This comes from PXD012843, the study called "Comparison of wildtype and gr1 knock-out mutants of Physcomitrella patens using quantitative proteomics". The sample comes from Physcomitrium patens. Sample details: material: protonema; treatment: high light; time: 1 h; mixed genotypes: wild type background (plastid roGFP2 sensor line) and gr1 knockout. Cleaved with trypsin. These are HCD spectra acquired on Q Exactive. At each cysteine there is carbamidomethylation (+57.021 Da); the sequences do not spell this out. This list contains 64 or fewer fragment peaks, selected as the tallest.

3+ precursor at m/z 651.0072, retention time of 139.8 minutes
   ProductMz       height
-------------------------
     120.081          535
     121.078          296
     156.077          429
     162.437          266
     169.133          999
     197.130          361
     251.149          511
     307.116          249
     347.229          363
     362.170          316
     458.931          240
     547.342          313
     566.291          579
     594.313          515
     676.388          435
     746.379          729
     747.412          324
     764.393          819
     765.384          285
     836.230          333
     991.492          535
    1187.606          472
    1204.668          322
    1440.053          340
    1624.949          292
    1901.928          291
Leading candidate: LHLDSPTPVEDAESIVTK - 90%
Chemical formula: C85H139N21O31 | Mass error: +2.7 ppm | Explained intensity: 62% | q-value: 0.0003 | From protein: PCI domain-containing protein (LOC112294881, A0A2K1J4L1) | Position in protein: 383-400 | Neutral mass: 1950.000 Da | Order not shown by the fragments: L1-H2, L3-S5, P6-T7, P8-V9, E10-D11, S14-I15, V16-K18
Identified fragments:
169.13	int PV-CO
197.13	int PV
251.15	b2+
347.23	y3+
547.34	y5+
566.29	b5+
594.31	y11++
676.39	y6+
746.38	b7-H2O+
747.41	y7+
764.39	b7+
991.49	y9+
1187.61	y11+